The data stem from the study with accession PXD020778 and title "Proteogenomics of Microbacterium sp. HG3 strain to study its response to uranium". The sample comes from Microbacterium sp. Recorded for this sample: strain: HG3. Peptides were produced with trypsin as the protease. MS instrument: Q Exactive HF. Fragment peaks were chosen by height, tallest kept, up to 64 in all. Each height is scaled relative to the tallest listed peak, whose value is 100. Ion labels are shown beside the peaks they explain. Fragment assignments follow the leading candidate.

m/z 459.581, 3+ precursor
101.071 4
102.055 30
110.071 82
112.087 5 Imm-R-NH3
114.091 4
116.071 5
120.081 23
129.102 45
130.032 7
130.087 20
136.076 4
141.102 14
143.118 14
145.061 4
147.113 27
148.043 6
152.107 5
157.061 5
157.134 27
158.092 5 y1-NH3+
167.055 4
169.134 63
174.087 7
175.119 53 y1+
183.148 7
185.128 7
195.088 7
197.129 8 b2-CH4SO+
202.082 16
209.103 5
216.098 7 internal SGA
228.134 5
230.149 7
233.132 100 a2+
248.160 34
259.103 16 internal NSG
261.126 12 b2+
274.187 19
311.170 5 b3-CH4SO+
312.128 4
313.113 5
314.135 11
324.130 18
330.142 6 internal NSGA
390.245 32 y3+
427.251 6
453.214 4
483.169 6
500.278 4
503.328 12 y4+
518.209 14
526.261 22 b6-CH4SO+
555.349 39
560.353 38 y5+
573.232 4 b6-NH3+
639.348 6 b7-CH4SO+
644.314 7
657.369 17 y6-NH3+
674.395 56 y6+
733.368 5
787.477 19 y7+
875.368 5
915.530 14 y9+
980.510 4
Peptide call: M[Oxidation]INSGALNGLSKR [very strong]
Molecular formula: C56H101N19O19S
Share of listed intensity explained: 41%
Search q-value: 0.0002
Protein match: Leucine--tRNA ligase (leuS, A0A4Y4B777)
Neutral mass: 1375.721 Da
Order taken from the database: M1-I2, N3-S4, G5-A6, S11-K12